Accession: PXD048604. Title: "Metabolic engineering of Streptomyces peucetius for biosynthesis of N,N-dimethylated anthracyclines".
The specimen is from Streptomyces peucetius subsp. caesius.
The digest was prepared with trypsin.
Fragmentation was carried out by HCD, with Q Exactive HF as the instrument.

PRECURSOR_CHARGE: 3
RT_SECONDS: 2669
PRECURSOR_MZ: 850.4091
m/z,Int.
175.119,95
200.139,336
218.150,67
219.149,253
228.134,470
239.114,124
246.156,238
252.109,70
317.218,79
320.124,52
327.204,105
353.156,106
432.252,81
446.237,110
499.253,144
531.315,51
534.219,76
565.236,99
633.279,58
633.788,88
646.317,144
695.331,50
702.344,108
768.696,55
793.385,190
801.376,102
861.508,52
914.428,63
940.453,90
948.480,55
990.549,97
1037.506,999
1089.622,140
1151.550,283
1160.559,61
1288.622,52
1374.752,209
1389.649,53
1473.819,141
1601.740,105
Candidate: FVKGNSDSLPDTHNPFFAEAEAR (confidence 99%)
Precursor error: +2.8 ppm; Explained intensity: 56%; Protein: Acetyl-CoA C-acetyltransferase (OGH68_14165, A0ABY6I6G3); Position in protein: 123-145; Protein's organism: Streptomyces peucetius; Neutral mass: 2548.205 Da; Order not fixed by the main ion series: F1-L9, P10-D11, T12-H13, A18-E19, A20-E21
Peak identities: 175.119: y1; 246.156: y2; 446.237: y4; 646.317: y6; 793.385: y7; 940.453: y8; 1037.506: y9; 1151.550: y10; 1389.649: y12; 695.331: y12^2+; 1601.740: y14; 801.376: y14^2+; 948.480: b9; 1160.559: b11; 219.149: a2; 239.114: internal TH; 252.109: internal HN; 353.156: internal THN; 565.236: internal PDTHN